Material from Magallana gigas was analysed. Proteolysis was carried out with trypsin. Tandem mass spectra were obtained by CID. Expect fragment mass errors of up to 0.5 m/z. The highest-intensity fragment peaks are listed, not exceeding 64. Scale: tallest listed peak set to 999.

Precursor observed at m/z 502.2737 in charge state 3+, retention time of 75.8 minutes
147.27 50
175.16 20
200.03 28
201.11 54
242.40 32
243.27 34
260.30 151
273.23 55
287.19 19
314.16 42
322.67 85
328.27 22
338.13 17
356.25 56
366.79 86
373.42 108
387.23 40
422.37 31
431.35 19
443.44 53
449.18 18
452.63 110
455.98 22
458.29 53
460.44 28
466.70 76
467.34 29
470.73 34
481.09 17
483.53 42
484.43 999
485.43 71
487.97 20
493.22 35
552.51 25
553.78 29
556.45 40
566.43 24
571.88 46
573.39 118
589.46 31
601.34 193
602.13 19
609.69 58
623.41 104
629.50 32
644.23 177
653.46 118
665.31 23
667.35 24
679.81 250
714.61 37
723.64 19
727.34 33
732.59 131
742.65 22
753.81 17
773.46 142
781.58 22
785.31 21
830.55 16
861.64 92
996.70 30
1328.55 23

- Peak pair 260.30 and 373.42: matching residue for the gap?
  With a residue mass of 113.08, leucine or isoleucine (L/I) matches the gap of 113.12.

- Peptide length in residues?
  Residues: 13.

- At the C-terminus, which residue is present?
  Lysine [K].

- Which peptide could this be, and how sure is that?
  AQYPIAEMVELLK (0.99)

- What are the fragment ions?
  y1+ at 147.27; b2+ at 200.03; y2-NH3+ at 243.27; y2+ at 260.30; b6++ at 322.67; y3-NH3+ at 356.25; y6++ at 366.79; y3+ at 373.42; b7++ at 387.23; y7-H2O++ at 422.37; b8++ at 452.63; b4+ at 460.44; y4-H2O+ at 484.43; b5-NH3+ at 556.45; y10++ at 571.88; b5+ at 573.39; y5+ at 601.34; b11++ at 623.41; b6+ at 644.23; y11++ at 653.46; b12++ at 679.81; y6+ at 732.59; b7+ at 773.46; y7+ at 861.64

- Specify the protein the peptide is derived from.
  NAD(P) transhydrogenase, mitochondrial (CGI_10012611, K1QU53), residues 1122 to 1134; number of other genes with the same peptide: 1.

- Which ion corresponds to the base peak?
  Peak m/z 484.43 -> y4-H2O+: the last 4 residues (ELLK), charge 1+ after loss of water.